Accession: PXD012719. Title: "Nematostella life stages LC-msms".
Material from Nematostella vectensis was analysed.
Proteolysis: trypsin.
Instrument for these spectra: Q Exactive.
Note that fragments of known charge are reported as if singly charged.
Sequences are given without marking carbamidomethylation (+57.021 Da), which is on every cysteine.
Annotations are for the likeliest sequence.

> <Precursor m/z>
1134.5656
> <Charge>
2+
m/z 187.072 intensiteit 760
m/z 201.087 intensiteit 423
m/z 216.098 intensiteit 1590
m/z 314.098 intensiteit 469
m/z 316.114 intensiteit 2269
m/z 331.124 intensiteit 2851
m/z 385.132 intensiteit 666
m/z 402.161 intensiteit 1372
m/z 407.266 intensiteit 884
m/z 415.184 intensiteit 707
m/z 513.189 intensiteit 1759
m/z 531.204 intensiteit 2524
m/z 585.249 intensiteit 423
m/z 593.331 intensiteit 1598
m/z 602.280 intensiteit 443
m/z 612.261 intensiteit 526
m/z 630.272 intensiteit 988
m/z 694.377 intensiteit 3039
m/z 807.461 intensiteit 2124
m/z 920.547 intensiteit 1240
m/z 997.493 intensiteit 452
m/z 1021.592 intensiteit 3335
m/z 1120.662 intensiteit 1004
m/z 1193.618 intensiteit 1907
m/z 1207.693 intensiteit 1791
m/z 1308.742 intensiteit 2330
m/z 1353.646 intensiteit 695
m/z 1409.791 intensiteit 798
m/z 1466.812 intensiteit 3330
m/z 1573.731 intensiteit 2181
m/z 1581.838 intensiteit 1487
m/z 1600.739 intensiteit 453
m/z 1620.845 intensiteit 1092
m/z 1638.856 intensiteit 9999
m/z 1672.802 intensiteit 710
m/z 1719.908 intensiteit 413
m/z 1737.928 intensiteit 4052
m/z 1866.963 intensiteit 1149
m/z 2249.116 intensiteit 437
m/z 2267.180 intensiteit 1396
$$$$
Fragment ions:
- 407.266: y3 +FLK
- 593.331: y5 +GE
- 694.377: y6 +T
- 807.461: y7 +L
- 920.547: y8 +L
- 1021.592: y9 +T
- 1120.662: y10 +V
- 1207.693: y11 +S
- 1308.742: y12 +T
- 1409.791: y13 +T
- 1466.812: y14 +G
- 1581.838: y15 +D
- 1638.856: y16 +G
- 1737.928: y17 +V
- 1866.963: y18 +E
- 216.098: b2 +SQ
- 331.124: b3 +D
- 402.161: b4 +A
- 531.204: b5 +E
- 630.272: b6 +V
- 1620.845: y16-18
- 1719.908: y17-18
- 314.098: b3-17
- 385.132: b4-17
- 513.189: b5-18
- 612.261: b6-18
- 602.280: a6
- 187.072: int. DA
- 201.087: int. AE
- 316.114: int. DAE
- 415.184: int. DAEV
Shortlist:
  SQDAEVGDGTTSVTLLTGEFLK 99%
Mods: none | Precursor error: -0.1 ppm | Explained intensity: 87% | Bond coverage: 17 of 21 | Protein: T-complex protein 1 subunit eta (NEMVEDRAFT_v1g238513, A7RIF0) | Position in protein: 84-105 | Species: Nematostella vectensis | Order taken from the database: S1-Q2, G18-E19, F20-K22